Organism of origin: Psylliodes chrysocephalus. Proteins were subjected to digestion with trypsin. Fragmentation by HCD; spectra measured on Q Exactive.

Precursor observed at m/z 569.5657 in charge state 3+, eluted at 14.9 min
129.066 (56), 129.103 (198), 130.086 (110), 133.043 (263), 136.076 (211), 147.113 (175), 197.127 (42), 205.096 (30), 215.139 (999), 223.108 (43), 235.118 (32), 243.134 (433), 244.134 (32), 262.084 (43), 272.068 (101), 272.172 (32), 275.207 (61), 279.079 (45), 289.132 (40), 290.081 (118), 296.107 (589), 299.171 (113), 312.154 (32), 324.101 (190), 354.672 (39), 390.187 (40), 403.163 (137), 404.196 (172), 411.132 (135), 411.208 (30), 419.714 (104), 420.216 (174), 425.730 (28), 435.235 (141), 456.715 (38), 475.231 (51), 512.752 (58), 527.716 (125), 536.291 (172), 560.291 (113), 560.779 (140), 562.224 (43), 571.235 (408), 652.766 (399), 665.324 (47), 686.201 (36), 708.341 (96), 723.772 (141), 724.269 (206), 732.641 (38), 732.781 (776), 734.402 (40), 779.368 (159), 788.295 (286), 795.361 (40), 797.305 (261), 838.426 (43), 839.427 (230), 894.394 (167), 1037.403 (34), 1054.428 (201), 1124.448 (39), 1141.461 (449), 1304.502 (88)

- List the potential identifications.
  LEC(+57.02)YSC(+57.02)DNETC(+57.02)KK - 0.99

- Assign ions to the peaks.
  129.103: y1-H2O; 130.086: y1-NH3; 133.043: imm C(cam); 136.076: imm Y; 147.113: y1; 215.139: a2; 243.134: b2; 262.084: internal-TC(+57.02); 272.068: internal-EC(+57.02)-H2O; 275.207: y2; 289.132: internal-C(+57.02)K; 290.081: internal-EC(+57.02); 296.107: internal-C(+57.02)Y-CO; 324.101: internal-C(+57.02)Y; 390.187: y6(2+); 403.163: b3; 411.132: internal-C(+57.02)YS; 435.235: y3; 527.716: y8(2+); 536.291: y4; 562.224: y9-H2O(2+); 571.235: y9(2+); 652.766: y10(2+); 665.324: y5; 723.772: y11-H2O(2+); 724.269: y11-NH3(2+); 732.781: y11(2+); 779.368: y6; 788.295: y12-H2O(2+); 797.305: y12(2+); 894.394: y7; 1037.403: y8-NH3; 1054.428: y8; 1124.448: y9-NH3; 1141.461: y9; 1304.502: y10

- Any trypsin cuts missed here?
  1, C-terminal to K12.